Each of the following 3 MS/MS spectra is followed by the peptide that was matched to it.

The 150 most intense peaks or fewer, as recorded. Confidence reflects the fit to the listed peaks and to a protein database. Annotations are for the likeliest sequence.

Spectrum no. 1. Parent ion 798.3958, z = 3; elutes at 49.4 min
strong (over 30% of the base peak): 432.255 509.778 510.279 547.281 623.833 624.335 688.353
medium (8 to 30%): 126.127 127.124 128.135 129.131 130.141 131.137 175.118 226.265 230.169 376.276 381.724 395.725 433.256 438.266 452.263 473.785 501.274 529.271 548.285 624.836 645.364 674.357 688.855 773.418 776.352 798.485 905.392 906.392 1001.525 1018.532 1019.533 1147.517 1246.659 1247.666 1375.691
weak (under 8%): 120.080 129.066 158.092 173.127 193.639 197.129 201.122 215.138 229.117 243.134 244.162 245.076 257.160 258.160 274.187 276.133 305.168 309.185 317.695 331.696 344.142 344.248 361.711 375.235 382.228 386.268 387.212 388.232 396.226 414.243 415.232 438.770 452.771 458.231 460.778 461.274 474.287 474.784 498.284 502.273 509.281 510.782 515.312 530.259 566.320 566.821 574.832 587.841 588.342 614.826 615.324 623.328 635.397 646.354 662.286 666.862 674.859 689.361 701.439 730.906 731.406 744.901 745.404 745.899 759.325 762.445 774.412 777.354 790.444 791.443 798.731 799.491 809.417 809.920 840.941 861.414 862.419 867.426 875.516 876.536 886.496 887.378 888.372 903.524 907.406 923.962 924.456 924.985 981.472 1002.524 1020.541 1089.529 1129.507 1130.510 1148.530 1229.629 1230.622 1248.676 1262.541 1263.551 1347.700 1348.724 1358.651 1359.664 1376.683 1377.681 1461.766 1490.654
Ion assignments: [(509.778, "b6++"), (432.255, "y4"), (623.833, "b8++"), (624.335, "b8++ isotope"), (510.279, "b6++ isotope"), (547.281, "y5"), (688.353, "b9++"), (175.118, "y1"), (905.392, "y8"), (128.135, "reporter ion"), (688.855, "b9++ isotope"), (127.124, "reporter ion"), (126.127, "reporter ion"), (776.352, "y7"), (130.141, "reporter ion"), (129.131, "reporter ion"), (1246.659, "b8"), (131.137, "reporter ion"), (395.725, "b4++"), (1375.691, "b9"), (433.256, "y4 isotope"), (624.836, "b8++ 2nd isotope"), (773.418, "b4-NH3"), (906.392, "y8 isotope"), (1247.666, "b8 isotope"), (1001.525, "b6-NH3"), (230.169, "intact tag"), (529.271, "y5-H2O"), (1147.517, "y10"), (548.285, "y5 isotope"), (452.263, "b5++"), (1376.683, "b9 isotope"), (510.782, "b6++ 2nd isotope"), (790.444, "b4"), (201.122, "TV internal"), (1262.541, "y11"), (229.117, "LD internal"), (498.284, "b2-NH3"), (215.138, "EI-CO internal"), (120.080, "imm F"), (689.361, "b9++ 2nd isotope"), (530.259, "y5-NH3"), (245.076, "DE internal"), (331.696, "b3++"), (258.160, "b2++"), (614.826, "b8-H2O++"), (777.354, "y7 isotope"), (415.232, "y4-NH3"), (1347.700, "a9"), (257.160, "y2-NH3"), (396.226, "b4++ isotope"), (809.417, "b11++"), (566.320, "b7++"), (615.324, "b8-H2O++ isotope"), (924.456, "b13++ isotope"), (243.134, "EI internal"), (1002.524, "b6-NH3 isotope"), (1229.629, "b8-NH3"), (274.187, "y2"), (744.901, "b10++"), (387.212, "b4-NH3++"), (1148.530, "y10 isotope"), (414.243, "y4-H2O"), (888.372, "y8-NH3"), (1263.551, "y11 isotope"), (809.920, "b11++ isotope"), (375.235, "y3"), (745.404, "b10++ isotope"), (886.496, "b5-NH3"), (158.092, "y1-NH3"), (791.443, "b4 isotope"), (923.962, "b13++"), (903.524, "b5"), (1377.681, "b9 2nd isotope"), (566.821, "b7++ isotope"), (887.378, "y8-H2O"), (1129.507, "y10-H2O"), (515.312, "b2"), (1490.654, "y13"), (1230.622, "b8-NH3 isotope"), (1248.676, "b8 2nd isotope"), (759.325, "y7-NH3"), (344.142, "DLD internal"), (173.127, "TV-CO internal"), (745.899, "b10++ 2nd isotope"), (762.445, "a4"), (276.133, "FQ internal"), (386.268, "b1"), (1130.510, "y10-H2O isotope"), (193.639, "b1++"), (981.472, "b14++")]
Likeliest peptide: [TMT6plex]-REFQLDLDEIENDN[Deamidated]GTVR (near certain)
Theoretical neutral mass: 2392.1709 Da; Precursor error: -2.2 ppm; Share of listed intensity explained: 77%; Organism: Homo sapiens

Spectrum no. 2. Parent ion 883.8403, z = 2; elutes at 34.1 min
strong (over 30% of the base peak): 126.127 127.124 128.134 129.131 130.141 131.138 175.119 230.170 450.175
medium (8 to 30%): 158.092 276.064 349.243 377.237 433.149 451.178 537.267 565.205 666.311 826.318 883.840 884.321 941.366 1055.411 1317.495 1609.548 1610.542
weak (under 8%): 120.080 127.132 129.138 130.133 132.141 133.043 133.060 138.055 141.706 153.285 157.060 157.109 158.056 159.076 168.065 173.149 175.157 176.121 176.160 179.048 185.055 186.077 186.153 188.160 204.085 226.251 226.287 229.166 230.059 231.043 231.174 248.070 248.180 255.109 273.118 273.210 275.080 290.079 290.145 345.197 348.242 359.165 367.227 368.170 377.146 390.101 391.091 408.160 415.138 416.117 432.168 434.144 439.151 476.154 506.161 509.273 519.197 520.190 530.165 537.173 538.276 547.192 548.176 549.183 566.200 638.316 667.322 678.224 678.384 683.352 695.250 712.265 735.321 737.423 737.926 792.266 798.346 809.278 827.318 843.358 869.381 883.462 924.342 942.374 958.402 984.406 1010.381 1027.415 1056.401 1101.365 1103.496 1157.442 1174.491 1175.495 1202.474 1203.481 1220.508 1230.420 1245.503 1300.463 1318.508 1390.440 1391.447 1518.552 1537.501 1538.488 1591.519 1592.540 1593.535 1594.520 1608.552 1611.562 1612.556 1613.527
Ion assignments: [(450.175, "y3"), (128.134, "reporter ion"), (230.170, "intact tag"), (175.119, "y1"), (130.141, "reporter ion"), (131.138, "reporter ion"), (127.124, "reporter ion"), (126.127, "reporter ion"), (129.131, "reporter ion"), (941.366, "b5"), (826.318, "y6"), (565.205, "y4"), (377.237, "b1"), (883.840, "parent++"), (1055.411, "b6"), (1317.495, "b8"), (349.243, "a1"), (433.149, "y3-NH3"), (666.311, "b3"), (537.267, "b2"), (451.178, "y3 isotope"), (158.092, "y1-NH3"), (276.064, "C[Carbamidomethyl]D internal"), (548.176, "y4-NH3"), (120.080, "imm F"), (133.043, "imm C(cam)"), (273.118, "y2-NH3"), (638.316, "a3"), (942.374, "b5 isotope"), (509.273, "a2"), (290.145, "y2"), (1390.440, "y10"), (1101.365, "y8"), (1202.474, "b7"), (1318.508, "b8 isotope"), (809.278, "y6-NH3"), (827.318, "y6 isotope"), (1592.540, "b10"), (290.079, "C[Carbamidomethyl]E internal"), (1027.415, "a6"), (547.192, "y4-H2O"), (248.070, "C[Carbamidomethyl]D-CO internal"), (1300.463, "b8-NH3"), (712.265, "y5"), (1203.481, "b7 isotope"), (1593.535, "b10 isotope"), (391.091, "N[Deamidated]C[Carbamidomethyl]D internal"), (1230.420, "y9"), (231.174, "intact tag isotope"), (1391.447, "y10 isotope"), (129.138, "reporter ion"), (537.173, "C[Carbamidomethyl]DNF internal"), (176.121, "y1 isotope"), (130.133, "reporter ion"), (695.250, "y5-NH3"), (157.109, "y1-H2O"), (538.276, "b2 isotope"), (132.141, "reporter ion isotope"), (432.168, "y3-H2O"), (549.183, "y4-NH3 isotope"), (377.146, "DNF internal"), (127.132, "reporter ion")]
Likeliest peptide: [TMT6plex]-FC[Carbamidomethyl]EC[Carbamidomethyl]DNFN[Deamidated]C[Carbamidomethyl]DR (near certain)
Theoretical neutral mass: 1765.6697 Da; Precursor error: -2.1 ppm; Share of listed intensity explained: 80%; Organism: Homo sapiens

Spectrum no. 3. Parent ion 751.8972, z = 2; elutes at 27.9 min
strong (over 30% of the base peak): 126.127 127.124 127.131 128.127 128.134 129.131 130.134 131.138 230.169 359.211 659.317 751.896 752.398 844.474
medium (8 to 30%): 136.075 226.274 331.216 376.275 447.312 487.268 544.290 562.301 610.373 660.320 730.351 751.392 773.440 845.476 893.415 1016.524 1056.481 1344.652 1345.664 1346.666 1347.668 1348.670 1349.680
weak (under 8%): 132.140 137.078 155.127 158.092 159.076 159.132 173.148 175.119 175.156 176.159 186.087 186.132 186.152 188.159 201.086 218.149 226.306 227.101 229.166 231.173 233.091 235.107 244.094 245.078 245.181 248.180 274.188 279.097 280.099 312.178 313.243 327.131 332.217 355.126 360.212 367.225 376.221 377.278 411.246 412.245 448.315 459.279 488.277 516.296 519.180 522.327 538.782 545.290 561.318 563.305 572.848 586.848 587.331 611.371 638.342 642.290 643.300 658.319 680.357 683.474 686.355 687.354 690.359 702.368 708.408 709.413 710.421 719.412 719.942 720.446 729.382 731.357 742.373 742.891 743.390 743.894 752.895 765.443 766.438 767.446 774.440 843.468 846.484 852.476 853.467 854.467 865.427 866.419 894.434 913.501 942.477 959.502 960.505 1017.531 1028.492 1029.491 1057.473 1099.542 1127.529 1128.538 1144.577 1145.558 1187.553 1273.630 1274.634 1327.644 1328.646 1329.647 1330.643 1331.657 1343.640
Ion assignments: [(130.134, "reporter ion"), (129.131, "reporter ion"), (128.134, "reporter ion"), (126.127, "reporter ion"), (131.138, "reporter ion"), (659.317, "b4"), (128.127, "reporter ion"), (127.131, "reporter ion"), (230.169, "intact tag"), (127.124, "reporter ion"), (751.896, "parent++"), (844.474, "y5"), (752.398, "parent++ isotope"), (359.211, "b1"), (376.275, "y1"), (136.075, "imm Y"), (447.312, "y2"), (845.476, "y5 isotope"), (610.373, "y3"), (660.320, "b4 isotope"), (730.351, "b5"), (487.268, "b2"), (331.216, "a1"), (893.415, "b6"), (773.440, "y4"), (544.290, "b3"), (1016.524, "y7"), (1056.481, "b7"), (1127.529, "b8"), (959.502, "y6"), (459.279, "a2"), (752.895, "parent++ 2nd isotope"), (1144.577, "y8"), (865.427, "a6"), (1128.538, "b8 isotope"), (231.173, "intact tag isotope"), (137.078, "imm Y isotope"), (774.440, "y4 isotope"), (742.891, "parent-H2O++"), (1017.531, "y7 isotope"), (611.371, "y3 isotope"), (743.390, "parent-H2O++ isotope"), (731.357, "b5 isotope"), (1029.491, "a7 isotope"), (545.290, "b3 isotope"), (377.278, "y1 isotope"), (960.505, "y6 isotope"), (642.290, "b4-NH3"), (360.212, "b1 isotope"), (1028.492, "a7"), (132.140, "reporter ion isotope"), (158.092, "QG-CO internal"), (743.894, "parent-H2O++ 2nd isotope"), (448.315, "y2 isotope"), (516.296, "a3"), (332.217, "a1 isotope"), (186.087, "QG internal"), (942.477, "y6-NH3"), (244.094, "GN[Deamidated]A internal"), (846.484, "y5 2nd isotope"), (235.107, "AY internal"), (327.131, "YY internal")]
Likeliest peptide: [TMT6plex]-EQGN[Deamidated]AYYAK[TMT6plex] (near certain)
Theoretical neutral mass: 1501.7819 Da; Precursor error: -1.3 ppm; Share of listed intensity explained: 80%; Organism: Homo sapiens

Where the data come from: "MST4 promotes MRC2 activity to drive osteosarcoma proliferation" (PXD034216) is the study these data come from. Sample: Homo sapiens. Digestion of the proteins employed trypsin. Instrument = Orbitrap Fusion; fragmentation = HCD.